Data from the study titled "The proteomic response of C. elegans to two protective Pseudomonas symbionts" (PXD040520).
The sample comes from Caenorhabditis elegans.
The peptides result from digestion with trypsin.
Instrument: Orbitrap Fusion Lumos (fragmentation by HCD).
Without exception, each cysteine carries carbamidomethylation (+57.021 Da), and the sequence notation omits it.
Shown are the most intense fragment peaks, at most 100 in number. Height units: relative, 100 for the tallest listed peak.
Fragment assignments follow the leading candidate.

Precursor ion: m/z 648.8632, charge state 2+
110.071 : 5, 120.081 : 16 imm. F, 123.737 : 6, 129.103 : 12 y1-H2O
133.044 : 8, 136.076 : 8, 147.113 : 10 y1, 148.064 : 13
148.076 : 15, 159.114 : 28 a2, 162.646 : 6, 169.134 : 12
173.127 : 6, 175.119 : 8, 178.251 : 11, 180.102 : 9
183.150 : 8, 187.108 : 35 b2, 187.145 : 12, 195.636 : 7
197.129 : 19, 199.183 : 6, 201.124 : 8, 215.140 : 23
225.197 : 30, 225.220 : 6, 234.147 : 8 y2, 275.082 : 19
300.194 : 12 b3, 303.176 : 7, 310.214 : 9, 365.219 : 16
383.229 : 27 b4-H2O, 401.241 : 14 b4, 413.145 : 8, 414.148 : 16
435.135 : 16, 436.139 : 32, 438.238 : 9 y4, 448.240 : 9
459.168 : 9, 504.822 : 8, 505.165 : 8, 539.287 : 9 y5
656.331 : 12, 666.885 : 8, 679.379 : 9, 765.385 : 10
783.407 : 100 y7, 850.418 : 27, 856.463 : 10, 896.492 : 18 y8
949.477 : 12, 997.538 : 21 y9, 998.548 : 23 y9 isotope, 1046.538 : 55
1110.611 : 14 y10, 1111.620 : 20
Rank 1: SVITLPFTGFSK (99%)
Chemical formula: C62H97N13O17; Calculated monoisotopic mass: 1295.7125 Da; Explained intensity: 40%; Protein: Transmembrane protein 245 (CELE_M01F1.4, Q21453)